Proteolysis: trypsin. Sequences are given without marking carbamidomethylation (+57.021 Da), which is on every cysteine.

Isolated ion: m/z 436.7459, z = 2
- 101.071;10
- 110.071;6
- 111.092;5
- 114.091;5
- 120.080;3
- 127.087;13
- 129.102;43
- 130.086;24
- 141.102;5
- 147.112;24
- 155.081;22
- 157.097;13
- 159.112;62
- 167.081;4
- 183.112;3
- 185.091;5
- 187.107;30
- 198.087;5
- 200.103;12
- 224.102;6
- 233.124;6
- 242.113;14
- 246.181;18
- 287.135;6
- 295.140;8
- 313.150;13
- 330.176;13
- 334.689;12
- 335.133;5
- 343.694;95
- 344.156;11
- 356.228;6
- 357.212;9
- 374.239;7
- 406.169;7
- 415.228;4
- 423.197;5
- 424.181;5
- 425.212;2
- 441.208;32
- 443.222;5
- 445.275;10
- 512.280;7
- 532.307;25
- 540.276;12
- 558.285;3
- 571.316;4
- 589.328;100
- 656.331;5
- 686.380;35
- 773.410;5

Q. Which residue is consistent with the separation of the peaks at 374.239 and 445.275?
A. The residue matching the gap of 71.036 is alanine (A), residue mass 71.037.

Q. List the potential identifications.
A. VSPGSAQVK
Assignment confidence: 99%

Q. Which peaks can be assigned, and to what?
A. 101.071: imm(Q), 127.087: int PG-CO, 129.102: y1-H2O, 130.086: y1-NH3, 147.112: y1, 155.081: int PG, 157.097: int SP-CO, 159.112: a2, 167.081: int SP-H2O, 185.091: int SP, 187.107: b2, 200.103: int AQ, 224.102: int SPG-H2O, 242.113: int SPG, 246.181: y2, 287.135: int SAQ, 313.150: int PGSA, 334.689: y7-H2O^2+, 343.694: y7^2+, 344.156: int GSAQ, 356.228: y3-H2O, 357.212: y3-NH3, 374.239: y3, 441.208: int PGSAQ, 445.275: y4, 532.307: y5, 540.276: int PGSAQV, 571.316: y6-H2O, 589.328: y6, 686.380: y7, 773.410: y8

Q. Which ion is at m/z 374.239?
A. Ion y3 is the peak at m/z 374.239: the last 3 residues (QVK), charge 1+.

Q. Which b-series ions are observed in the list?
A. b2.

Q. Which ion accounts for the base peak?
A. m/z 589.328 is labelled y6, which refers to the last 6 residues (GSAQVK), charge 1+.